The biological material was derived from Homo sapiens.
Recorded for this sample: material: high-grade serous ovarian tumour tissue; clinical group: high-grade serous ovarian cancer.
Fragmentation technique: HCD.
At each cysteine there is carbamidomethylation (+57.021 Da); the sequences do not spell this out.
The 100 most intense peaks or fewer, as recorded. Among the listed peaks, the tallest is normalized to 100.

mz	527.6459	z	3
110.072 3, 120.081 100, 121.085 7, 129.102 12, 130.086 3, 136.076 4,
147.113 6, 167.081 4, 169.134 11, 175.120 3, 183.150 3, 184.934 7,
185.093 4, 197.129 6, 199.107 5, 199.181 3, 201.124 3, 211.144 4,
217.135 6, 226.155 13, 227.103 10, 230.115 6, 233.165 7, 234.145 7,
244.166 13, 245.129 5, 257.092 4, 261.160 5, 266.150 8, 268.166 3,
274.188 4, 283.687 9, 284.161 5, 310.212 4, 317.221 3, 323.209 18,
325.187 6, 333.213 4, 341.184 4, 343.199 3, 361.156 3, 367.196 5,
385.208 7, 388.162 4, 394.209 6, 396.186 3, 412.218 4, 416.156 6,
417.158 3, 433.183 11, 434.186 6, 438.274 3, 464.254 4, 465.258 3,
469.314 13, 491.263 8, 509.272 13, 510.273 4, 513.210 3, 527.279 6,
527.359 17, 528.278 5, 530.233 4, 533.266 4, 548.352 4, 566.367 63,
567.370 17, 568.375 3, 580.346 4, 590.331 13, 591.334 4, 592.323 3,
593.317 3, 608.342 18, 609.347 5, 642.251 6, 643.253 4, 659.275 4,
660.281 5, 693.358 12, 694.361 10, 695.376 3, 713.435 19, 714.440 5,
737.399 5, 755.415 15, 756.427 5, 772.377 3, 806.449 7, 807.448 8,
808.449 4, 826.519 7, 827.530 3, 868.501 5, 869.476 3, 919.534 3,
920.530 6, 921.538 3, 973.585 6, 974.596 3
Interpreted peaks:
y1 +K: 147.113
y2 +P: 244.166
y4 +PK: 469.314
y5 +P: 566.367
y5++: 283.687
y6 +F: 713.435
y7 +L: 826.519
y8 +F: 973.585
y10++ +SV: 580.346
b2 +PV: 197.129
b3 +A: 268.166
b4 +G: 325.187
b6 +PS: 509.272
b7 +V: 608.342
b8 +F: 755.415
b9 +L: 868.501
y1-H2O: 129.102
y1-NH3: 130.086
y2-H2O: 226.155
b6-H2O: 491.263
b7-H2O: 590.331
b8-H2O: 737.399
a2: 169.134
PS-H2O internal: 167.081
PS internal: 185.093
FP-CO internal: 217.135
FL-CO internal: 233.165
FP internal: 245.129
FL internal: 261.160
PSV-H2O internal: 266.150
PSV internal: 284.161
PPK internal: 323.209
GPSV internal: 341.184
F immonium: 120.081
F immonium M+1: 121.085
b6 M+1: 510.273
y5 M+1: 567.370
y5 M+2: 568.375
b7-H2O M+1: 591.334
b7 M+1: 609.347
y6 M+1: 714.440
y7 M+1: 827.530
y8 M+1: 974.596
Call: PVAGPSVFLFPPKPK
Probability: 99%
PTMs: none | Chemical formula: C79H121N17O17 | Neutral mass: 1579.916 Da | Order taken from the database: P1-V2, P12-K13
Likely interfering peptide: FGGGNPELLTQMVSK (3+), giving y2 234.145, y3 333.213, b5 433.183, y4 464.254, b6 530.233, b7 659.275, y6 693.358, y7 806.449, y8 919.534